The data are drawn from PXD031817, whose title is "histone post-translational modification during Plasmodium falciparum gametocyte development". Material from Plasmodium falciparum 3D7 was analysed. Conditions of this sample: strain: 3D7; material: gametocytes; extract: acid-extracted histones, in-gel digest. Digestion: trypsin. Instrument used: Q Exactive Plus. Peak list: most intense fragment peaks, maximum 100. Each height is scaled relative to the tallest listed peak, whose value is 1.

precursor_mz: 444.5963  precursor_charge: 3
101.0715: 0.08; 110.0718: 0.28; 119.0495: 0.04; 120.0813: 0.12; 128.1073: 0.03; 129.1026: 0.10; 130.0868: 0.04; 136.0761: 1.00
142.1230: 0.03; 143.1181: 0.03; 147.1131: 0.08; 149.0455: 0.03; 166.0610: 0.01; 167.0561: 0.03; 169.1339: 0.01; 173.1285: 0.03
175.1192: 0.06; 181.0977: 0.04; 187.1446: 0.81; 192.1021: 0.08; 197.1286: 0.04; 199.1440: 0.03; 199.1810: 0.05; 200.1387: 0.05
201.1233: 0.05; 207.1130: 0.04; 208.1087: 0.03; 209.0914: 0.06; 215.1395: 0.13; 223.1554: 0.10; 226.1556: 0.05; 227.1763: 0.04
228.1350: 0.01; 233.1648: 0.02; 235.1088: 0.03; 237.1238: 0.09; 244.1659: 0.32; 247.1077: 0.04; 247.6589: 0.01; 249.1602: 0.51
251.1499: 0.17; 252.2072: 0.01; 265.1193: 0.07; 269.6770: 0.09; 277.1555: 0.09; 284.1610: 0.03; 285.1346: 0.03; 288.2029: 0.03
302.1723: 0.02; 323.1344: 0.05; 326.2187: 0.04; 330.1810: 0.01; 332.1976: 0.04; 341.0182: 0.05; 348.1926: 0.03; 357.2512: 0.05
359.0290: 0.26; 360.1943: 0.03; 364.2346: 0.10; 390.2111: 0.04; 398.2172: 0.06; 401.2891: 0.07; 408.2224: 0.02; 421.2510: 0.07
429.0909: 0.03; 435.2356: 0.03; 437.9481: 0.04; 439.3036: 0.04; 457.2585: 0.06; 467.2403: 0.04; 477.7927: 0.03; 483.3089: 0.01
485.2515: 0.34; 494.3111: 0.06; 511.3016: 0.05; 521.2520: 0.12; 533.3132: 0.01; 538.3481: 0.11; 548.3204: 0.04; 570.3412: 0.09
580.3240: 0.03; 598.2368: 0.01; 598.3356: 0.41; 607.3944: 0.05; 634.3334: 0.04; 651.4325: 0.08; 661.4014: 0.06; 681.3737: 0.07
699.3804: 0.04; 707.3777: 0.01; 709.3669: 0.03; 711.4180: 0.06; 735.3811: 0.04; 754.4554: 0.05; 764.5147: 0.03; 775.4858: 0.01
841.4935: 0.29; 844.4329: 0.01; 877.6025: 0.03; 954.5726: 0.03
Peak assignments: y1 +K (147.1131), y2 +P (244.1659), y3 +I (357.2512), y4 +H (494.3111), y4^2 (247.6589), y5 +I (607.3944), y6 +F (754.4554), y7 +S (841.4935), y7^2 (421.2510), y8 +I (954.5726), y8^2 (477.7927), b2 +LY (277.1555), y1-18 (129.1026), y1-17 (130.0868), y2-18 (226.1556), b3-18 (360.1943), b6-18 (707.3777), a2 (249.1602), int. TIS-18 (284.1610), int. TIS (302.1723), int. ISF-18 (330.1810), int. ISF (348.1926), int. IHI (364.2346), int. FIH (398.2172), int. SFIH (485.2515), int. FIHI (511.3016), imm H (110.0718), imm F (120.0813), imm Y (136.0761)
Ranked matches: {"LYTISFIHIPK": 0.99}
Modifications: none
Monoisotopic mass: 1330.7649 Da
Error: +1.6 ppm
Intensity explained: 46%
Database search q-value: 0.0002
From protein: ATP-dependent 6-phosphofructokinase (PF3D7_1128300, Q8II80)
Measured neutral mass: 1330.767 Da